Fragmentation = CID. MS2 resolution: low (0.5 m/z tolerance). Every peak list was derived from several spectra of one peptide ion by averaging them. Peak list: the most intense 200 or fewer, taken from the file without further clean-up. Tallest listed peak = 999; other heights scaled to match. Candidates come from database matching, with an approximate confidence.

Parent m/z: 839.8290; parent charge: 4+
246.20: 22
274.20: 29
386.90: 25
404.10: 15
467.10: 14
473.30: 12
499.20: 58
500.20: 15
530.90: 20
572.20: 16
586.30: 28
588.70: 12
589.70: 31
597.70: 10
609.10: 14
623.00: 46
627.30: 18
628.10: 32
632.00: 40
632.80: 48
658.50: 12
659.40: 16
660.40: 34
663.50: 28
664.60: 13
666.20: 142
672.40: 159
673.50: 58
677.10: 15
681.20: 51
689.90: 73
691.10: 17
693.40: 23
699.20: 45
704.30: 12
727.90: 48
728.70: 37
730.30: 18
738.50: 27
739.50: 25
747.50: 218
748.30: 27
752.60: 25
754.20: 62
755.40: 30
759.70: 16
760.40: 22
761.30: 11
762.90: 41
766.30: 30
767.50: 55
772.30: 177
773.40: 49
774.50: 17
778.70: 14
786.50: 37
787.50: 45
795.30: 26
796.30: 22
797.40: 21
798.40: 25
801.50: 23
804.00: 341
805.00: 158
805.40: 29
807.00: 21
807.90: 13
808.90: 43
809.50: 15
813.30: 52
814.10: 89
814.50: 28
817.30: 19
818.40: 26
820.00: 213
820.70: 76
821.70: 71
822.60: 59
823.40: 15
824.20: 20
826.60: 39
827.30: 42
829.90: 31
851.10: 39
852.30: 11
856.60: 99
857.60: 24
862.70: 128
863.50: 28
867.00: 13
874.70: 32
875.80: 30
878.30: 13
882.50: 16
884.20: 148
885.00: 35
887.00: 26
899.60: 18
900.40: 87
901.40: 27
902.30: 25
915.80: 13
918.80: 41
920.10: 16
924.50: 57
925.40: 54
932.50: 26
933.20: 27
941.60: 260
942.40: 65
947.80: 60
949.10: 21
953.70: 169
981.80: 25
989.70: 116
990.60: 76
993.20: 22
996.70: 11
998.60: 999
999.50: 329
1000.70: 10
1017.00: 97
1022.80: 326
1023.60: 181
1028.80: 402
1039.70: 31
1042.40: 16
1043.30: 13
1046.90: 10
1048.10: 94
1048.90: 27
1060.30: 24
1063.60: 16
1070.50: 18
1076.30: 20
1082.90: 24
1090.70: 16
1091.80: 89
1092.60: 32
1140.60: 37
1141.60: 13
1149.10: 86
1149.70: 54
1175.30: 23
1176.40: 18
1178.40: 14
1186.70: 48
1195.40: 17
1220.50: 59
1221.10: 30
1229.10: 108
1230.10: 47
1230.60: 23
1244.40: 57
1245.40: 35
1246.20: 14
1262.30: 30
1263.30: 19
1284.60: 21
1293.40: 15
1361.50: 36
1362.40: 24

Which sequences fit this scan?
C(cam)IPQSWQC(cam)DSVNDC(cam)LDNSDEDTSHC(cam)ASR, near certain

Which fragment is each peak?
274.20: b2; 499.20: b4; 500.20: b4 M+1; 586.30: b5; 666.20: y17 3+; 747.50: y13 2+; 772.30: b6; 773.40: b6 M+1; 804.00: y14 2+; 818.40: y7; 820.00: y21 3+; 862.70: y22 3+; 884.20: y15 2+; 900.40: b7; 901.40: b7 M+1; 941.60: y16 2+; 953.70: y24 3+; 998.60: y17 2+; 1028.80: y26 3+; 1048.10: y18 2+; 1091.80: y19 2+; 1149.10: y20 2+; 1229.10: y21 2+